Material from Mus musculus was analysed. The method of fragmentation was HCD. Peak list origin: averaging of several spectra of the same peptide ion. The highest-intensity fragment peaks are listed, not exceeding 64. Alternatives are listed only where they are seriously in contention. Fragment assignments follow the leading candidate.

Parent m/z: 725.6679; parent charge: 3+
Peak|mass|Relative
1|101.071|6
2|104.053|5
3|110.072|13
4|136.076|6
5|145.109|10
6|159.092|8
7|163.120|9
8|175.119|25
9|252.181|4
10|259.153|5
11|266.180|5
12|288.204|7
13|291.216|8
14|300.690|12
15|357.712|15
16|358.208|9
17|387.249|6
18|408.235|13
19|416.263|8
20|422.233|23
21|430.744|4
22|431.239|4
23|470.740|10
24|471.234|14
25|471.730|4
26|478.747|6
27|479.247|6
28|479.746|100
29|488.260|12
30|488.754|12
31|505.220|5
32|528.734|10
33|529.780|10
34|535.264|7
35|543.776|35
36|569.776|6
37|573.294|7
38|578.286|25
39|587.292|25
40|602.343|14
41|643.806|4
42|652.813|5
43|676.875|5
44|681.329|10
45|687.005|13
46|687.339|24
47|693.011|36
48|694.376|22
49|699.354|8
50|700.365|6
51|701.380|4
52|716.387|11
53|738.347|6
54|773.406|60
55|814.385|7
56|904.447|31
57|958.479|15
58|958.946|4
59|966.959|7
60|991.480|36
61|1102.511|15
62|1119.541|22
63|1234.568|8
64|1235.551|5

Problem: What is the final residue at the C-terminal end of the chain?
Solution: It is arginine (R).

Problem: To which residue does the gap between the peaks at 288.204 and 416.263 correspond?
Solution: A residue mass of 128.059, that of glutamine (Q), matches the observed gap of 128.059.

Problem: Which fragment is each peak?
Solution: 175.119 -> y1 +R, 288.204 -> y2 +I, 416.263 -> y3 +Q, 602.343 -> y4 +W, 716.387 -> y5 +N, 773.406 -> y6 +G, 904.447 -> y7 +M, 991.480 -> y8 +S, 1119.541 -> y9 +Q, 1234.568 -> y10 +D, 259.153 -> b1 +[iTRAQ4plex]-N, 266.180 -> b2^2 +K[iTRAQ4plex], 528.734 -> b6^2, 699.354 -> y5-NH3, 1102.511 -> y9-NH3, 681.329 -> b3-NH3, 300.690 -> b3-H3PO4^2, 357.712 -> b4-H3PO4^2, 422.233 -> b5-H3PO4^2, 958.479 -> b6-H3PO4, 479.746 -> b6-H3PO4^2, 543.776 -> b7-H3PO4^2, 587.292 -> b8-H3PO4^2, 652.813 -> b9-H3PO4^2, 738.347 -> b11-H3PO4^2, 693.011 -> parent-H3PO4^3, 101.071 -> imm. Q, 104.053 -> imm. M, 159.092 -> imm. W, 145.109 -> whole tag, 358.208 -> b4-H3PO4^2 isotope, 700.365 -> y5-NH3 isotope, 701.380 -> y5-NH3 2nd isotope

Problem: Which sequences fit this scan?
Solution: [iTRAQ4plex]-NK[iTRAQ4plex]S[Phospho]NEDQSMGNWQIR (confidence 99%)

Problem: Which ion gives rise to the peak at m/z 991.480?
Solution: m/z 991.480: y8, the last 8 residues (SMGNWQIR), charge 1+.

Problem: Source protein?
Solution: Prelamin-A/C (Lmna, P48678), residues 456 to 470.

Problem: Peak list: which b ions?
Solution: b1, b2 and b6.

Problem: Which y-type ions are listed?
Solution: y1, y2, y3, y4, y5, y6, y7, y8, y9 and y10.